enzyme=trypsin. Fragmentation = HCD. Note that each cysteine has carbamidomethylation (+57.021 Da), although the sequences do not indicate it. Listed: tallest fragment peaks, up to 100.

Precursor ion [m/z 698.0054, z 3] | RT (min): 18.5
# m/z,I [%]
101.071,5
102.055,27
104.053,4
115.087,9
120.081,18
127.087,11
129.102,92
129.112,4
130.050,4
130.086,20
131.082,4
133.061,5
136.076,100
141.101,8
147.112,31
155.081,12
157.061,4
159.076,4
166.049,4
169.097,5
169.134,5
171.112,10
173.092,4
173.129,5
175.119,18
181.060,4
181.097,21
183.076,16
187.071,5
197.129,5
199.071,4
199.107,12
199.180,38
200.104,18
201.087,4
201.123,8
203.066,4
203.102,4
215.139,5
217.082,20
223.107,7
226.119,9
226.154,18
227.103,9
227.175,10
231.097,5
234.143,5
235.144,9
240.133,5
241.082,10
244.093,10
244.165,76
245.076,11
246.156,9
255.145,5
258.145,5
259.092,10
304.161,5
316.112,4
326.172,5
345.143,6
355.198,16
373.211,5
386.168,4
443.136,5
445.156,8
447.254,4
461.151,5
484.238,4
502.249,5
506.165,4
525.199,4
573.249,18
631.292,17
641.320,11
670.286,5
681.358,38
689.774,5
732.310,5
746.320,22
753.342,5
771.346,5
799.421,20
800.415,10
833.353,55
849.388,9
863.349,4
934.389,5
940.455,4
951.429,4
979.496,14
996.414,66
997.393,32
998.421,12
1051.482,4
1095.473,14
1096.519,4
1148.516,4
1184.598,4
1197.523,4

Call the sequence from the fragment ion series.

The precursor is at m/z 698.0054, its charge is 3+, and its neutral mass is 2090.994 Da.

Stepping through the y ions from the C-terminus, beginning from water plus a proton (19.018):
y1 147.112: +128.094 = K
y2 244.165: +97.053 = P
y3 373.211: +129.046 = E
y4 502.249: +129.038 = E
y5 631.292: +129.043 = E
y6 746.320: +115.028 = D
y7 833.353: +87.033 = S
y8 996.414: +163.061 = Y
y9 1095.473: +99.059 = V
MH+ - last y ion: 996.53 = a gap that this step does not resolve

b series, read from the N-terminus, beginning at a proton (1.007):
b2 227.175: +226.168 = possibly L/I + L/I
b 799.421: +572.246 = a gap that this step does not resolve

Joining the ladders at b 799.421 and y 1095.473: 198.11 = perhaps P + T (order unknown)

These steps get as far as (226.168 Da)(572.246 Da)(198.11 Da)VYSDEEEPK, leaving the gaps open.

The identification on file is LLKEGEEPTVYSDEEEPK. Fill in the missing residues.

226.168 Da is LL, whose residues add up to 226.168.
572.246 Da is KEGEE, whose residues add up to 572.244.
198.11 Da is PT, whose residues add up to 198.100.
Its calculated mass is 2090.990 Da, and the precursor gives 2090.994.

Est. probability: 0.99
Peak labels: 147.11 is y1 | 244.17 is y2 | 373.21 is y3 | 502.25 is y4 | 631.29 is y5 | 746.32 is y6 | 833.35 is y7 | 996.41 is y8 | 1095.47 is y9 | 227.18 is b2 | 799.42 is b7 | 129.10 is y1-H2O | 130.09 is y1-NH3 | 226.15 is y2-H2O | 355.20 is y3-H2O | 484.24 is y4-H2O | 169.13 is b3-H2O 2+ | 234.14 is b4-NH3 2+ | 199.18 is a2 | 159.08 is int EG-CO | 171.11 is int PT-CO | 173.13 is int TV-CO | 181.10 is int PT-H2O | 187.07 is int EG | 199.11 is int PT | 201.12 is int TV | 203.07 is int SD | 217.08 is int DE-CO | 227.10 is int EP | 231.10 is int EE-CO | 240.13 is int KE-H2O | 241.08 is int EE-H2O | 245.08 is int DE | 258.15 is int KE | 259.09 is int EE | 316.11 is int EGE | 445.16 is int EGEE | 461.15 is int SDEE | 102.06 is immonium E | 136.08 is immonium Y